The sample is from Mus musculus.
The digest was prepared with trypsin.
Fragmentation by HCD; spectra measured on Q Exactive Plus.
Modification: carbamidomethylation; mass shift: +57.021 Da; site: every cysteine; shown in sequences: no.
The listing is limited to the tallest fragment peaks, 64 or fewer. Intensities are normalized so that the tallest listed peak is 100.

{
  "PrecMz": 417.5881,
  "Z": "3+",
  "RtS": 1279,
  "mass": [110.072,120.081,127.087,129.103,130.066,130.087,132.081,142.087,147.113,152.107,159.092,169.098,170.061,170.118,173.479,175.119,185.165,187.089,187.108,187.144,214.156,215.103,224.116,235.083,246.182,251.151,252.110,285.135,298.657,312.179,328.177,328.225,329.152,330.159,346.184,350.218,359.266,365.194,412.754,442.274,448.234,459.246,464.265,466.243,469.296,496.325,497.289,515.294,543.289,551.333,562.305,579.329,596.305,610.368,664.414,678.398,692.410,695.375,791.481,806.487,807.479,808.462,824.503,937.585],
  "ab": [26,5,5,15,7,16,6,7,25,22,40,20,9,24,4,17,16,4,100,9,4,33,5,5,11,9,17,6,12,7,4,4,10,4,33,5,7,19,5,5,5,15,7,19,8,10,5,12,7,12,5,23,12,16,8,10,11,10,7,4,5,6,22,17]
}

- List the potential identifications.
  VDVLK[hydroxyisobutyryl]NHLVK
Confidence in the match: 0.90

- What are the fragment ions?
  187.108 a2+, 215.103 b2+, 110.072 imm. H, 147.113 y1+, 579.329 internal LK[hydroxyisobutyryl]NH, 824.503 y6+, 365.194 internal NHL, 466.243 internal K[hydroxyisobutyryl]NH, 937.585 y7+, 130.087 y1-NH3+, 610.368 y5+, 129.103 y1-H2O+, 246.182 y2+, 496.325 y4+, 469.296 y7++, 464.265 internal NHLV, 359.266 y3+, 350.218 internal HLV, 412.754 y6++, 807.479 y6-NH3+

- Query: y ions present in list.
  y1, y2, y3, y4, y5, y6 and y7.